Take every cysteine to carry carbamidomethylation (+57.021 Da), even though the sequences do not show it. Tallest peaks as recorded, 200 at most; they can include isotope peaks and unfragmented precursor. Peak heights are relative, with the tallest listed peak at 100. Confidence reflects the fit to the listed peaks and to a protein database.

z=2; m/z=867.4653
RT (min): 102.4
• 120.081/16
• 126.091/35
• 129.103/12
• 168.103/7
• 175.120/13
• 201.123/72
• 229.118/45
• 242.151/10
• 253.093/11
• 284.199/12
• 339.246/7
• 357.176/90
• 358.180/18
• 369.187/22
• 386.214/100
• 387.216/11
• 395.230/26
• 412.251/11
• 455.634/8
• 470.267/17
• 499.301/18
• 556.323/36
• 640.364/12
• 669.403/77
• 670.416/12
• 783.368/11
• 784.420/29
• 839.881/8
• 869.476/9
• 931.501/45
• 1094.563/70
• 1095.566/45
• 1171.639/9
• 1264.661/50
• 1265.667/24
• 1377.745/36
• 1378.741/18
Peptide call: DIQLK[Acetyl]YFDLGLPNR (99%)
Mods: acetylation on K5
Elemental formula: C80H124N20O23
Calculated mass: 1732.9148 Da
Precursor error: +0.7 ppm
Share of listed intensity explained: 89%
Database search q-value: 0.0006
From protein: Isocitrate dehydrogenase [NADP], mitochondrial (IDH2, P48735)
Residues: 76-89
Specificity: one end was not made by the enzyme
Order taken from the database: D1-I2, P12-N13
Explained peaks:
* 386.214 = y3
* 357.176 = b3
* 669.403 = y6
* 201.123 = a2
* 1094.563 = y9
* 1264.661 = y10
* 931.501 = y8
* 229.118 = b2
* 1095.566 = y9 iso1
* 1377.745 = y11
* 556.323 = y5
* 126.091 = imm K(ac)-NH3
* 784.420 = y7
* 1265.667 = y10 iso1
* 369.187 = y3-NH3
* 358.180 = b3 iso1
* 499.301 = y4
* 1378.741 = y11 iso1
* 470.267 = b4
* 120.081 = imm F
* 175.120 = y1
* 640.364 = b5
* 284.199 = internal-LK[Acetyl]
* 412.251 = internal-QLK[Acetyl]
* 387.216 = y3 iso1
* 242.151 = internal-IQ

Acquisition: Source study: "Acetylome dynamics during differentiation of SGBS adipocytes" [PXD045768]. This sample is of Homo sapiens origin. Recorded for this sample: strain: SGBS; material: differentiating adipocytes (cells); treatment: adipogenic differentiation; extract: acetyl-lysine immunoaffinity enriched peptides. Proteins were proteolysed with trypsin. MS/MS acquired on Q Exactive HF.